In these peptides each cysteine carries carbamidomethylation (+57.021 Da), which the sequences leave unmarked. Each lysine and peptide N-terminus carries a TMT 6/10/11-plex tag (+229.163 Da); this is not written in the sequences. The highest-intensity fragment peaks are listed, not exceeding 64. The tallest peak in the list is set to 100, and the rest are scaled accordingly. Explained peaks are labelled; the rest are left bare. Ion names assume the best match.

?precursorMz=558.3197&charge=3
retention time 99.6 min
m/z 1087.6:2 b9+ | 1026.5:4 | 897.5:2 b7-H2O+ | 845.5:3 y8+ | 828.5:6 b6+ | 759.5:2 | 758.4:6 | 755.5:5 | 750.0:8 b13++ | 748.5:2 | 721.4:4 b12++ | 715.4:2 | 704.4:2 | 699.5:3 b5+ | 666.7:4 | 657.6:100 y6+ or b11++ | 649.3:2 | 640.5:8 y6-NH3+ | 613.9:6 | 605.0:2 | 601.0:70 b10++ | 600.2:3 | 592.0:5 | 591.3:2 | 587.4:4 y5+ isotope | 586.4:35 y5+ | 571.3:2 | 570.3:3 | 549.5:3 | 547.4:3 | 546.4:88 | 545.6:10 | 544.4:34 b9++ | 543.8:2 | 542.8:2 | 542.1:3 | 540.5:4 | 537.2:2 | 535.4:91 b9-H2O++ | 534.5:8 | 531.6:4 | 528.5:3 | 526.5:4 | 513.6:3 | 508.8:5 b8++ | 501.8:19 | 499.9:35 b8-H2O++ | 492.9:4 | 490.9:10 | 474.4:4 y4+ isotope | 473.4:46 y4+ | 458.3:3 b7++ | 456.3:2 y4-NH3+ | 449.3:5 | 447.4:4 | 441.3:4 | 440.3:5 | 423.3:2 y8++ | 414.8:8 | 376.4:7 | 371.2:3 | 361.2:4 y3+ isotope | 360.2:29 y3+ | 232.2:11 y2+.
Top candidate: TISPAESTALLQGR (99%)
Mods: only the fixed ones; Chemical formula: C69[13C]4H126N19[15N]O24; Precursor error: +0.9 ppm; Matched intensity: 67%; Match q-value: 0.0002; Taxon: Homo sapiens; Residues the ladder does not order: T1-A5

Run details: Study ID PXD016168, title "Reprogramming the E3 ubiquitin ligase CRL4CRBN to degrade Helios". The sample was sourced from Homo sapiens. Conditions of this sample: run type: fraction series; strain: Jurkat; material: cells; health: T-cell acute lymphoblastic leukemia cell line; time: 4 hours; tmt channels: vehicle (DMSO) x3, ALV1 1 µM, ALV2 1 µM; fraction: 15. Protein digestion was performed with trypsin. Acquired on Orbitrap Fusion Lumos with CID. The fragment scans are low resolution (about ±0.5 m/z).